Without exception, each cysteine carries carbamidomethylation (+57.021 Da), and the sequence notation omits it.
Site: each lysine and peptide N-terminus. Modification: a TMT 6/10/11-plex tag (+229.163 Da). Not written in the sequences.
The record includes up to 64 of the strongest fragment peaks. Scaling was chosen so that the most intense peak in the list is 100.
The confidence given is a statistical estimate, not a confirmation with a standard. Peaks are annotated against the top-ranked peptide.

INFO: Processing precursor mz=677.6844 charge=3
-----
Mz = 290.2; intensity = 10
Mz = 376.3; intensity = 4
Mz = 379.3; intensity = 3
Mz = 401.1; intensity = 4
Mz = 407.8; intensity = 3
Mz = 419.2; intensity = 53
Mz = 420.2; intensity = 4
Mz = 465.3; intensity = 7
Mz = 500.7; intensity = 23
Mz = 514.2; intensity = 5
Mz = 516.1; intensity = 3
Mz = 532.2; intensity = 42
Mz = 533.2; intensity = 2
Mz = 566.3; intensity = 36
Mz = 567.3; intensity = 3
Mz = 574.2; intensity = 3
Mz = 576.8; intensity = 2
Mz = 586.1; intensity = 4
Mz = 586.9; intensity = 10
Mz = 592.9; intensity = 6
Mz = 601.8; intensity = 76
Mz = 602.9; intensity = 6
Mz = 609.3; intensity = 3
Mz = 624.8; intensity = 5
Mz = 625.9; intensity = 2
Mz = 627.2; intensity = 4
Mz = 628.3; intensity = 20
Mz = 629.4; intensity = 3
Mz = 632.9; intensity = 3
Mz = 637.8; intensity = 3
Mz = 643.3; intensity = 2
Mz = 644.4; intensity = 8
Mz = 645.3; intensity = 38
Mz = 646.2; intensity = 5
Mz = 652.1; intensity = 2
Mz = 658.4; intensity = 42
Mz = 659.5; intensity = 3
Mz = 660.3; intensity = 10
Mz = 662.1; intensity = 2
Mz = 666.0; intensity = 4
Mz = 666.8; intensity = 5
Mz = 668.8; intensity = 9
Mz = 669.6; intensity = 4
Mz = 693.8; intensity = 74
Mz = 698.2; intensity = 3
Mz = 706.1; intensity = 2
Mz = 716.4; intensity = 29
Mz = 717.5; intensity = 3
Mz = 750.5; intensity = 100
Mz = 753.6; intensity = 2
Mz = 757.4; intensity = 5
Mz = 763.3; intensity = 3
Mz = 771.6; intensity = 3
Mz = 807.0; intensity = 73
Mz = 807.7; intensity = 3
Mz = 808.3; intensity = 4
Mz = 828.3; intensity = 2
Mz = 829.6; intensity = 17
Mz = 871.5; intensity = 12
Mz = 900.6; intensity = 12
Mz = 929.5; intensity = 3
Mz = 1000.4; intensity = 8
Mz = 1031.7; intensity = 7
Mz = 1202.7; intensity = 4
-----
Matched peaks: 290.2 [y2]; 419.2 [y3]; 532.2 [y4]; 645.3 [y5]; 716.4 [y6]; 829.6 [y7]; 900.6 [y8]; 1031.7 [y9]; 609.3 [y11++]; 637.8 [y12++]; 644.4 [b5]; 757.4 [b6]; 929.5 [b8]; 1000.4 [b9]; 500.7 [b9++]; 566.3 [b10++]; 1202.7 [b11]; 601.8 [b11++]; 658.4 [b12++]; 693.8 [b13++]; 750.5 [b14++]; 807.0 [b15++]; 871.5 [b16++]; 628.3 [y5-NH3]; 420.2 [y3 13C]; 533.2 [y4 13C]; 629.4 [y5-NH3 13C]; 646.2 [y5 13C]; 717.5 [y6 13C]
Call: GADNGIGDAMALAILEDR (0.99)
Modified residues: only the fixed ones
Molecular formula: C82[13C]4H144N23[15N]O30S
Error: +0.4 ppm
Bonds covered: 12 of 17
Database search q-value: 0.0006

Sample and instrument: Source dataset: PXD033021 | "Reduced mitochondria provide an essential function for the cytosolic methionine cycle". The material is from Paratrimastix pyriformis. Experimental condition: material: cells; tmt channels: differential centrifugation subcellular fractions (LOPIT). Digestion was done with trypsin. Peptides were fragmented with CID and the spectra were recorded on Orbitrap Fusion. Fragments were measured at unit resolution, so match them within 0.5 m/z.